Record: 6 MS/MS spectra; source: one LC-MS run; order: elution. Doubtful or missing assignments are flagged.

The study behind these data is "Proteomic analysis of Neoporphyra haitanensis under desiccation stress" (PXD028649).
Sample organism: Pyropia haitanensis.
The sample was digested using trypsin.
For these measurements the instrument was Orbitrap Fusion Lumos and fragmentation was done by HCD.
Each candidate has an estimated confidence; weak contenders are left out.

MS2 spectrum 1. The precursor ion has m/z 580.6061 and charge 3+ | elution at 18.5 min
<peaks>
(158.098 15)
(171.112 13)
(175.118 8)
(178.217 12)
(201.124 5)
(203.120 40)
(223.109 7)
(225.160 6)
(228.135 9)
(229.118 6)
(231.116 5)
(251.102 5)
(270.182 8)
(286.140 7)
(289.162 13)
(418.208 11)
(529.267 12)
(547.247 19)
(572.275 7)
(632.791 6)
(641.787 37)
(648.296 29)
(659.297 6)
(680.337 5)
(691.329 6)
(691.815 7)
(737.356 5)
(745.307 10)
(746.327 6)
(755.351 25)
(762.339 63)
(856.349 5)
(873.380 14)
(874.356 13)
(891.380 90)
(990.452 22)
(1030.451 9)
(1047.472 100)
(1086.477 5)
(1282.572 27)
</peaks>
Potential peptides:
1. MVGAVPVDGYQHTESK with a sodium ion in place of a proton (+21.982 Da); the site is not settled, about even, 40%
Fragment annotation:
| m/z | ion |
|---|---|
| 1282.572 | y11 |
| 641.787 | y11++ |
| 755.351 | y14++ |
| 231.116 | b2 |
| 203.120 | a2 |
| 228.135 | int VGA |

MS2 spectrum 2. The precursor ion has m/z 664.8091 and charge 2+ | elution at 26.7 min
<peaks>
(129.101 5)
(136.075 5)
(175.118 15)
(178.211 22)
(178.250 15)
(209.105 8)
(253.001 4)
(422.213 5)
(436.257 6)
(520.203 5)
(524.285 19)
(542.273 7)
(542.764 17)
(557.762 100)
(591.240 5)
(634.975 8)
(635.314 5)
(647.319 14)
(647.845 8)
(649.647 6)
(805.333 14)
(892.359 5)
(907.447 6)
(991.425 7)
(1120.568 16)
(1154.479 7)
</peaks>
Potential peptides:
1. VDGPEGIDSVYR with a sodium ion in place of a proton (+21.982 Da); the site is not settled, about even, 40%
Fragment annotation:
| m/z | ion |
|---|---|
| 175.118 | y1 |
| 524.285 | y4 |
| 520.203 | b5 |
| 805.333 | b8 |
| 892.359 | b9 |
| 991.425 | b10 |
| 1154.479 | b11 |
| 136.075 | Y immonium |

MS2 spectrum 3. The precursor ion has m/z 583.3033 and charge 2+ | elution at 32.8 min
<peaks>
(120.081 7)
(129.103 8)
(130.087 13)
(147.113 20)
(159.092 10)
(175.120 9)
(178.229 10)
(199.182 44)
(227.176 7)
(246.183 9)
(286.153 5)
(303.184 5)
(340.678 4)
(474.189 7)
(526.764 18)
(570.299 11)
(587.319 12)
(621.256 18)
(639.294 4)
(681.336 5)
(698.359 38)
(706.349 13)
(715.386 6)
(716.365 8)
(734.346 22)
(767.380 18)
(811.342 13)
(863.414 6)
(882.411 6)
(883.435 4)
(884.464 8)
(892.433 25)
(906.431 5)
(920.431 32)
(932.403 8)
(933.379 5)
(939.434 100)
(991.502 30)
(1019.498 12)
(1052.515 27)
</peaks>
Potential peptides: not identified

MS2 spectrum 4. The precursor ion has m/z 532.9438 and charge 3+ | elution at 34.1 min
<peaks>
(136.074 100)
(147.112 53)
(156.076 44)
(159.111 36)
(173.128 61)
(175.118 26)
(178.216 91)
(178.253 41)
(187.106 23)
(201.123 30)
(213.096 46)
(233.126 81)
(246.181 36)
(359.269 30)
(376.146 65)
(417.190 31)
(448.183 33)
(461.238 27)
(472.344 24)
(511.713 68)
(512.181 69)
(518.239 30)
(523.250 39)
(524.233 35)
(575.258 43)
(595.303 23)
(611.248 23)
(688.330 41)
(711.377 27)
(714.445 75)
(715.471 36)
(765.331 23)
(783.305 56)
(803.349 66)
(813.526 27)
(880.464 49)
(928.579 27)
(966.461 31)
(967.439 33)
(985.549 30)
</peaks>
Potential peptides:
1. YSGGM[Oxidation]VGDVNQILVK selected as M+1, almost certain, 99%
Cleavages seen: 8 of 14; Source protein: Uncharacterized protein (I4F81_012594, A0ACC3CJY5)
Fragment annotation:
| m/z | ion |
|---|---|
| 147.112 | y1 |
| 246.181 | y2 |
| 359.269 | y3 |
| 472.344 | y4 |
| 714.445 | y6 |
| 813.526 | y7 |
| 985.549 | y9 |
| 512.181 | b5 |
| 611.248 | b6 |
| 783.305 | b8 |
| 448.183 | b5-CH4SO |
| 136.074 | Y immonium |

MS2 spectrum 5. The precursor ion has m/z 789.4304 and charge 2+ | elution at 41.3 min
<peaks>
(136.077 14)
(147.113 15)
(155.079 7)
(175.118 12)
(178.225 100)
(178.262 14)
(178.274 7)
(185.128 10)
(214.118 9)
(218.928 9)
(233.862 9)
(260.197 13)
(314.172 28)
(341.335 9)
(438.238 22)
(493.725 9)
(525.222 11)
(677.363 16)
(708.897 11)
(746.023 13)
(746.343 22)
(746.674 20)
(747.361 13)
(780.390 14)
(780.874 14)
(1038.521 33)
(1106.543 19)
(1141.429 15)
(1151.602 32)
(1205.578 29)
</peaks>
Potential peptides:
1. IAEIINDQATNILK, carrying a sodium ion in place of a proton (+21.982 Da) at an undetermined site, highly likely, 90%
Source protein: Allophycocyanin subunit beta-18 (apcF, Q1XDS1)
Fragment annotation:
| m/z | ion |
|---|---|
| 147.113 | y1 |
| 260.197 | y2 |
| 1038.521 | y9 |
| 1151.602 | y10 |
| 185.128 | b2 |
| 314.172 | b3 |
| 1205.578 | b11 |

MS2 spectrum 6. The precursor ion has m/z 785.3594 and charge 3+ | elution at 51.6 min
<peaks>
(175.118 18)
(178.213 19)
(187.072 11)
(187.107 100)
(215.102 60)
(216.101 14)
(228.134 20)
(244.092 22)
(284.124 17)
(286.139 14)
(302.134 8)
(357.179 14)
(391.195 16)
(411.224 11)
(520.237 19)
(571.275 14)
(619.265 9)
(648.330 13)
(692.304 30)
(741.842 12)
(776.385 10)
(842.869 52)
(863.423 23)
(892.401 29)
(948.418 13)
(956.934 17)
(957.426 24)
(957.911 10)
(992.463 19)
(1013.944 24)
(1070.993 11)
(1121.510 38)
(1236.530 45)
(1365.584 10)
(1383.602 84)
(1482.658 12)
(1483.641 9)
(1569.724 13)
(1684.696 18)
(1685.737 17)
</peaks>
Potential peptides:
1. N[Deamidated]VLNEVDSIFDEDSQKETDR, highly likely, 95%
Precursor error: +0.3 ppm; Cleavages seen: 13 of 19; Source protein: Uncharacterized protein (I4F81_002466, A0ACC3BQH7)
Fragment annotation:
| m/z | ion |
|---|---|
| 175.118 | y1 |
| 391.195 | y3 |
| 520.237 | y4 |
| 648.330 | y5 |
| 776.385 | y6 |
| 863.423 | y7 |
| 1482.658 | y12 |
| 741.842 | y12++ |
| 1569.724 | y13 |
| 842.869 | y14++ |
| 892.401 | y15++ |
| 956.934 | y16++ |
| 1013.944 | y17++ |
| 215.102 | b2 |
| 571.275 | b5 |
| 948.418 | y16-NH3++ |
| 187.107 | a2 |
| 228.134 | int LN |
| 244.092 | int NE |
| 284.124 | int VDS-H2O |
| 302.134 | int VDS |
| 357.179 | int LNE |